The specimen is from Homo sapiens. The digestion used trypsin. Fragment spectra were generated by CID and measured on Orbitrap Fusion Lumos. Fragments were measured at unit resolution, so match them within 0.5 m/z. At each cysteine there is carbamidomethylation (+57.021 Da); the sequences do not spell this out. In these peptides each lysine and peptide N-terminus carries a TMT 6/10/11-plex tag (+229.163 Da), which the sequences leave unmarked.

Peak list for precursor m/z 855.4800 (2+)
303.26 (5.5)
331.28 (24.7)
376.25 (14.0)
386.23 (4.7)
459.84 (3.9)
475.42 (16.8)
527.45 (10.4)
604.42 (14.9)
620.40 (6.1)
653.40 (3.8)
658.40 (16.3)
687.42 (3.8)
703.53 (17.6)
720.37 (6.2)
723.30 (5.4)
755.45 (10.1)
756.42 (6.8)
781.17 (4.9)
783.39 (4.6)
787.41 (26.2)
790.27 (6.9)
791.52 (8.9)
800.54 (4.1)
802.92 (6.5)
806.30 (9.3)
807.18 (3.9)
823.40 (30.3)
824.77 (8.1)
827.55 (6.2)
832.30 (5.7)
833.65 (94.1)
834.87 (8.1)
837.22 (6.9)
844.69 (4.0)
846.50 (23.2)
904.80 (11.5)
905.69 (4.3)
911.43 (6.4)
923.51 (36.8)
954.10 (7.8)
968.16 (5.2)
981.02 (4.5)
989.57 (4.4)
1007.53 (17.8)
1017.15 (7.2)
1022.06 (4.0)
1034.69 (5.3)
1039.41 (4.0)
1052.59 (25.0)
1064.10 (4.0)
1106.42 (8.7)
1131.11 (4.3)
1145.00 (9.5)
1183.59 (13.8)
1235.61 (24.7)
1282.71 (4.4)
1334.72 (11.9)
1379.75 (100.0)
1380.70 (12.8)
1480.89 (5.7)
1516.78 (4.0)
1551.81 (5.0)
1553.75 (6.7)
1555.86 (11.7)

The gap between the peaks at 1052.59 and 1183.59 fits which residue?
A gap of 131.00 fits methionine (M), residue mass 131.04.

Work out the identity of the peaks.
y1 376.25, y2 475.42, y3 604.42, y4 703.53, y6 923.51, y7 1052.59, y8 1183.59, y9 1282.71, y10 1379.75, b1 331.28, b3 527.45, b4 658.40, b5 787.41, b7 1007.53, b9 1235.61, b10 1334.72, y7-H2O 1034.69, b7-H2O 989.57, a1 303.26, precursor-H2O++ 846.50, y10 iso1 1380.70

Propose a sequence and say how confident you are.
  TPVMEGYVEVK (0.99)

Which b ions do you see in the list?
b1, b3, b4, b5, b7, b9 and b10.